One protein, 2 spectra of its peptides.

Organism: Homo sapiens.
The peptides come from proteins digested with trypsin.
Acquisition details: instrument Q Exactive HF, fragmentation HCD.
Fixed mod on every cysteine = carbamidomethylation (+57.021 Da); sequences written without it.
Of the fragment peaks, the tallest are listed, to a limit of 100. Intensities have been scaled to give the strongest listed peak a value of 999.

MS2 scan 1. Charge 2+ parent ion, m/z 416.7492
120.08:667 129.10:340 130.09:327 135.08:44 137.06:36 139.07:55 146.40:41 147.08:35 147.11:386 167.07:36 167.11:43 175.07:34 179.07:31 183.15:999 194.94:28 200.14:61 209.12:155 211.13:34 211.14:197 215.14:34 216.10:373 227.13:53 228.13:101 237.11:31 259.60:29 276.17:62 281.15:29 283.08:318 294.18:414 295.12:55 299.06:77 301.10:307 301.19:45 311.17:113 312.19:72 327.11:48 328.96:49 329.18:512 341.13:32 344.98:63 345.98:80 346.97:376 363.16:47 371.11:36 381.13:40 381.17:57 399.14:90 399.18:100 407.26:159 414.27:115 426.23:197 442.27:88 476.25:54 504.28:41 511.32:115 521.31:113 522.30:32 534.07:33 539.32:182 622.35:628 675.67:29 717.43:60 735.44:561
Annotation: 147.11 = y1 +K, 294.18 = y2 +F, 407.26 = y3 +L, 521.31 = y4 +N, 622.35 = y5 +T, 735.44 = y6 +L, 211.14 = b2 +PL, 312.19 = b3 +T, 426.23 = b4 +N, 539.32 = b5 +L, 129.10 = y1-H2O, 130.09 = y1-NH3, 276.17 = y2-H2O, 504.28 = y4-NH3, 717.43 = y6-H2O, 522.30 = b5-NH3, 183.15 = a2, 511.32 = a5, 200.14 = internal NL-CO, 215.14 = internal LT, 216.10 = internal TN, 228.13 = internal NL, 311.17 = internal LTN-H2O, 329.18 = internal LTN, 442.27 = internal LTNL, 476.25 = internal TNLF, 120.08 = imm. F
Ranked matches:
1. PLTNLFK | firm

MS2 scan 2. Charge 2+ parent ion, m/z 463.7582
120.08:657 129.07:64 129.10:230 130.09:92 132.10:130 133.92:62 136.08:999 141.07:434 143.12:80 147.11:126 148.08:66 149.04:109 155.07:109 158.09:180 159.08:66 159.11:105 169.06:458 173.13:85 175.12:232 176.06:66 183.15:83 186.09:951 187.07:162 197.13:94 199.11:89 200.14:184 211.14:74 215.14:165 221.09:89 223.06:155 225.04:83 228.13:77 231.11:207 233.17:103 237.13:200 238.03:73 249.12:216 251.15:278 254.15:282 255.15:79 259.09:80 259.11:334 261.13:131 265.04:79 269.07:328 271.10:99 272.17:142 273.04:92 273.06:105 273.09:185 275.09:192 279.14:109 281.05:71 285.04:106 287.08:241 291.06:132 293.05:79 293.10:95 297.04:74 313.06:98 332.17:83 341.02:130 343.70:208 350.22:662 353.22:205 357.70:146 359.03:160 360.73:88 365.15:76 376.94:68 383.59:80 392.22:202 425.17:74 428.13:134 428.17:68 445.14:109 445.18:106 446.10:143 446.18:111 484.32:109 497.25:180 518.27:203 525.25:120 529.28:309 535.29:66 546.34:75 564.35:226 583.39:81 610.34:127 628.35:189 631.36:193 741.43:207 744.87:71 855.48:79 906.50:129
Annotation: 132.10 = y1 +L, 279.14 = y2 +M[+15.9949], 392.22 = y3 +L, 529.28 = y4 +H, 628.35 = y5 +V, 741.43 = y6 +I, 855.48 = y7 +N, 186.09 = b2 +AN, 535.29 = b5 +IVH, 215.14 = y2-CH4SO, 261.13 = y2-H2O, 564.35 = y5-CH4SO, 169.06 = b2-NH3, 518.27 = b5-NH3, 631.36 = b6-NH3, 158.09 = a2, 350.22 = internal IVH, 497.25 = internal VHLM[+15.9949]
Ranked matches:
1. ANIVHLM[+15.9949]L | firm

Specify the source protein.
Exportin-2 (CSE1L, P55060).

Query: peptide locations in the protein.
ANIVHLML (94-101), PLTNLFK (183-189).

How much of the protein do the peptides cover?
2% of the protein: 15 of 971 residues.